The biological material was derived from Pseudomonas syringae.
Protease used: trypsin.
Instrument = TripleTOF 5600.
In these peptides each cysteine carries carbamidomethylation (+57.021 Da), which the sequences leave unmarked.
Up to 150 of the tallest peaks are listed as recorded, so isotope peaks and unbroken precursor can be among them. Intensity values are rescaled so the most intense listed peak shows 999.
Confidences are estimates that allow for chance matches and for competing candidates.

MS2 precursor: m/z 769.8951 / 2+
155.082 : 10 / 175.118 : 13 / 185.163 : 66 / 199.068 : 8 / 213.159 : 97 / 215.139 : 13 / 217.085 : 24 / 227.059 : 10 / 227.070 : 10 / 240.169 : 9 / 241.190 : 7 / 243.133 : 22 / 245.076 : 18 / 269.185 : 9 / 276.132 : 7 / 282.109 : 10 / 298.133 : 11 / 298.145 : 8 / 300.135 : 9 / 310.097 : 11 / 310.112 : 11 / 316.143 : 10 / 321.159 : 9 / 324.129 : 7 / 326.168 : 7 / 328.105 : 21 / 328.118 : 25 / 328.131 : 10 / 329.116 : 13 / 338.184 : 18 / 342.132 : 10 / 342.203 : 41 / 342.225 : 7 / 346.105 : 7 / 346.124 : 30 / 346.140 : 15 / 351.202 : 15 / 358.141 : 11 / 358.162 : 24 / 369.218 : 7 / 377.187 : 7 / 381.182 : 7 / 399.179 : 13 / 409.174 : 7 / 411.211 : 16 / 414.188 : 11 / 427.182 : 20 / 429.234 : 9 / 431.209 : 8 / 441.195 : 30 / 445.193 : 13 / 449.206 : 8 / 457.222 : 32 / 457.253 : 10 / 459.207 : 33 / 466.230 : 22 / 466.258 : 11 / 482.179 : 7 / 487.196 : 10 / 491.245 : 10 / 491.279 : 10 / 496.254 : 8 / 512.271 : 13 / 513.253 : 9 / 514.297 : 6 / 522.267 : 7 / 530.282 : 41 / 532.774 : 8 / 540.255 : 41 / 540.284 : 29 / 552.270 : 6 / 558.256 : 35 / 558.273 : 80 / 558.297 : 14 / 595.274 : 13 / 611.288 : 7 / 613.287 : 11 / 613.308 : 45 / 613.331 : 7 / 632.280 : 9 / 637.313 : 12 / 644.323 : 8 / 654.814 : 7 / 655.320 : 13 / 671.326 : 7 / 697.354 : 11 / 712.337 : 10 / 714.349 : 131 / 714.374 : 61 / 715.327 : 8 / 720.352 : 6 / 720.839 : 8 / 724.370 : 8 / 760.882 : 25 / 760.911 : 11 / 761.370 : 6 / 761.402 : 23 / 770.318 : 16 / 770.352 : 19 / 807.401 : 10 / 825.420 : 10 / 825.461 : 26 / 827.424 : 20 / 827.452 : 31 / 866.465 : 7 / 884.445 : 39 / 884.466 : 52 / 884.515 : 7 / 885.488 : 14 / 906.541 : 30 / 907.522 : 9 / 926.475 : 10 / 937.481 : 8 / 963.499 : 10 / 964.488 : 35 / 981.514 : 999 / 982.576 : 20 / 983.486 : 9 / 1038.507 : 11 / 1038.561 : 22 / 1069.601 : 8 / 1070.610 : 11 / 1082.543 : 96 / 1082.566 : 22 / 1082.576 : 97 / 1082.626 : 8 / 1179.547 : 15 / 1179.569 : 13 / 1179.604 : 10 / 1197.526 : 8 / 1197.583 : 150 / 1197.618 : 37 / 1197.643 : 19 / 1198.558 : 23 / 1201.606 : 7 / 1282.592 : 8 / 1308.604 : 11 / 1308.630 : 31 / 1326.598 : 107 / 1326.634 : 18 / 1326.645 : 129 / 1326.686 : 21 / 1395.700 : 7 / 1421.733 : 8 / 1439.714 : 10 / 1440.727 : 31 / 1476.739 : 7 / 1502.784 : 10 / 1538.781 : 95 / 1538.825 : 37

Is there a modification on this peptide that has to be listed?
None.

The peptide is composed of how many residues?
Residue count: 13.

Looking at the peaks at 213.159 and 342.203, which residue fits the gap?
Observed 129.044, residue mass 129.043, matched to glutamate (E).

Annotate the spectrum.
981.514 y8, 1197.583 y10, 714.349 y5, 213.159 b2, 1538.781 parent, 558.273 b5, 185.163 a2, 884.466 y7, 613.308 y4, 342.203 b3, 530.282 a5, 540.255 b5-H2O, 964.488 y8-NH3, 459.207 internal LEDT, 457.222 b4, 827.452 y6, 1308.630 y11-H2O, 346.124 internal EDT, 760.882 parent-H2O(2+), 358.162 internal LED, 243.133 internal LE, 1082.566 y9, 245.076 internal ED, 338.184 y2, 1326.634 y11, 175.118 y1, 215.139 internal IT, 1179.569 y10-H2O, 655.320 b6, 637.313 b6-H2O, 712.337 b7, 1439.714 y12, 926.475 b9, 155.082 internal PG, 825.420 b8, 963.499 y8-H2O, 321.159 y2-NH3, 429.234 a4, 449.206 y3-NH3, 532.774 y9-H2O(2+), 1201.606 b11, 866.465 y7-H2O, 654.814 y11-H2O(2+), 276.132 internal FQ, 720.352 y12(2+), 761.370 parent-NH3(2+)

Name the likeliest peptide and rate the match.
VLEDTPGITFQYR (99%)

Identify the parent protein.
TonB-dependent siderophore receptor (BW686_25765, A0A244EJF9), residues 118 to 130 (other genes whose proteins hold it: 5).

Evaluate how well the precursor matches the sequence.
Compared with the calculated m/z (769.8961), the error amounts to -1.3 ppm.

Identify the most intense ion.
It is y8 at m/z 981.514: the last 8 residues (PGITFQYR), charge 1+.

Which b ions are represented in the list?
b2, b3, b4, b5, b6, b7, b8, b9 and b11.